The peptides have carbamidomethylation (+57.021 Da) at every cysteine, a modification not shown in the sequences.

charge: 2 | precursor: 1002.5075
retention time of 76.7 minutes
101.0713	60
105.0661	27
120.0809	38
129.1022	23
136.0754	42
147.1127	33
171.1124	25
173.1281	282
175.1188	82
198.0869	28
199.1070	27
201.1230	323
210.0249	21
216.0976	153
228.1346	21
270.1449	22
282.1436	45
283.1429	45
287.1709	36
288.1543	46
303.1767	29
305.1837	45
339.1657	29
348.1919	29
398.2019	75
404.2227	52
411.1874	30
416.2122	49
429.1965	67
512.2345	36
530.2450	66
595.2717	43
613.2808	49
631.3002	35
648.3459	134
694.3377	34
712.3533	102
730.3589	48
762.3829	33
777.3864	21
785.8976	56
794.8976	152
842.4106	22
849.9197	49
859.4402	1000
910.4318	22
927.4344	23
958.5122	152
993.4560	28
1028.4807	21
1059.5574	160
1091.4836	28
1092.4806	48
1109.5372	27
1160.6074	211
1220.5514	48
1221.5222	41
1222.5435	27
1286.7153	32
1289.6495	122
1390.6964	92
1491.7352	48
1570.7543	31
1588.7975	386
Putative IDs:
1. SISQPTTETTVPNPFTQR	almost certain
Precursor mass error: +2.2 ppm | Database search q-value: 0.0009 | Cleavage: one end was not made by the enzyme
Interpreted peaks: imm Q (101.07), imm F (120.08), int(PT-CO) (171.11), a2 (173.13), y1 (175.12), int(SQ-H2O) (198.09), int(PT) (199.11), b2 (201.12), int(SQ) (216.10), b3-H2O (270.14), b3 (288.15), y2 (303.18), b4-H2O (398.20), y3 (404.22), b4 (416.21), int(PTTE) (429.20), int(PTTET) (530.25), y5 (648.35), y6 (762.38), y14-H2O++ (785.90), y14++ (794.90), y7-NH3 (842.41), y15-H2O++ (849.92), y7 (859.44), b9-H2O (927.43), y8 (958.51), b10-H2O (1028.48), y9 (1059.56), y10 (1160.61), y11 (1289.65), y12 (1390.70), y13 (1491.74), y14 (1588.80)

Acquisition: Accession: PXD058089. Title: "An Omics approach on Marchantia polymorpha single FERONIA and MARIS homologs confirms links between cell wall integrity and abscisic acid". Sampled organism(s): Marchantia polymorpha. Sample conditions: run type: fraction series; material: thallus with rhizoids; pooled conditions: Tak-1, Tak-2, Mpfer-1, Mpmri-1; extract: strong cation exchange fractionation; fraction: SCX fraction 5. Peptides were generated by digestion with trypsin. Mass spectrometer Q Exactive Plus, fragmentation HCD.